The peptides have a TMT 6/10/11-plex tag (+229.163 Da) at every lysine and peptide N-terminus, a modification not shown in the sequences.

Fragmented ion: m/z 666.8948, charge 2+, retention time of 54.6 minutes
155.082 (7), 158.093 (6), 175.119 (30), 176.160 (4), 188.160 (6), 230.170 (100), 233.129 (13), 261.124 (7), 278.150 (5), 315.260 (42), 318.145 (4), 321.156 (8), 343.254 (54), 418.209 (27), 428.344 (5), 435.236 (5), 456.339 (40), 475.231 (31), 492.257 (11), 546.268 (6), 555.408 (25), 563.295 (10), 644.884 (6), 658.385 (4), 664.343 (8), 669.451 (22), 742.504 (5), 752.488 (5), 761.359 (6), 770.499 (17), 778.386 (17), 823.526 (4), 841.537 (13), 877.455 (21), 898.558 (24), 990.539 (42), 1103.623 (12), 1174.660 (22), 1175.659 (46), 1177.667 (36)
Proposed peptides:
1. ILVNTAGPYR (secure, 99%)
Molecular formula: C58[13C]4H102N15[15N]O16; Theoretical neutral mass: 1331.7764 Da; Error: -1.0 ppm; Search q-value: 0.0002; Protein's organism: Drosophila melanogaster; Order taken from the database: P8-Y9
Matched peaks:
155.082: internal-GP
158.093: y1-NH3
175.119: y1
230.170: tag ion
233.129: internal-PY-CO
261.124: internal-PY
315.260: a1
318.145: internal-GPY
321.156: y2-NH3
343.254: b1
418.209: y3-NH3
428.344: a2
435.236: y3
456.339: b2
475.231: y4-NH3
492.257: y4
546.268: y5-NH3
555.408: b3
563.295: y5
658.385: p-NH3++
664.343: y6
669.451: b4
742.504: a5
752.488: b5-H2O
761.359: y7-NH3
770.499: b5
778.386: y7
823.526: b6-H2O
841.537: b6
877.455: y8
898.558: b7
990.539: y9

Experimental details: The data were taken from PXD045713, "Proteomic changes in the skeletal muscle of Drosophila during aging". Biological source: Drosophila melanogaster. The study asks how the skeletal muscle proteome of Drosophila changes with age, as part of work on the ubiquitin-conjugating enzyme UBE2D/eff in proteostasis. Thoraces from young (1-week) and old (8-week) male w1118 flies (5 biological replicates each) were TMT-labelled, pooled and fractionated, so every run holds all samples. The sample: run type: fraction series; strain: w1118; material: thorax (skeletal muscle), male; mixed conditions: age 1 week and 8 weeks; fraction: 11. Peptides were produced with trypsin as the protease. Instrument: Orbitrap Fusion; fragmentation: HCD.